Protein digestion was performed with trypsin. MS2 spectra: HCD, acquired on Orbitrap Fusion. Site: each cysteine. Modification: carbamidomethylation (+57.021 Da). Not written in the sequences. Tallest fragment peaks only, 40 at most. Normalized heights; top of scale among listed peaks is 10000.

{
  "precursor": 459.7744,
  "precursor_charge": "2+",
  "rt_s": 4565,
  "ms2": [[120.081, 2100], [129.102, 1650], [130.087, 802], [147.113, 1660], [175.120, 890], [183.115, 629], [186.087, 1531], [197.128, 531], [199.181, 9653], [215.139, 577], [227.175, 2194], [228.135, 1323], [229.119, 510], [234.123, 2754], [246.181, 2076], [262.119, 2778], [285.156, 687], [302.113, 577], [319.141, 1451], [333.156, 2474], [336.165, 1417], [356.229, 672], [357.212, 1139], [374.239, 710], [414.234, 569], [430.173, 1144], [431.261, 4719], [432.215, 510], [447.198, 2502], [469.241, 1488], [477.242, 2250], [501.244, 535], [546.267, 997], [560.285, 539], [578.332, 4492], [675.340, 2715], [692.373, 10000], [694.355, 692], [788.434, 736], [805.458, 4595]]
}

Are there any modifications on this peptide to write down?
None to report.

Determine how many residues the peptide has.
It contains 8 residues.

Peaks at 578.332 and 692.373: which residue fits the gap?
The interval measures 114.041 and matches asparagine (N), residue mass 114.043.

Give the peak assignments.
y_1 +K 147.113 | y_2 +V 246.181 | y_3 +Q 374.239 | y_4 +G 431.261 | y_5 +F 578.332 | y_6 +N 692.373 | y_7 +L 805.458 | b_2 +IL 227.175 | y_1-H2O 129.102 | y_1-NH3 130.087 | y_3-H2O 356.229 | y_3-NH3 357.212 | y_4-NH3 414.234 | y_6-NH3 675.340 | y_7-NH3 788.434 | a_2 199.181 | internal GQ 186.087 | internal LN 228.135 | internal NF-CO 234.123 | internal NF 262.119 | internal GQV 285.156 | internal NFG 319.141 | internal FGQ 333.156 | internal NFGQ 447.198 | immonium F 120.081

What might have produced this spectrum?
ILNFGQVK
Assignment confidence: 99%

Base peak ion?
Identity of m/z 692.373: y_6 - the last 6 residues (NFGQVK), charge 1+.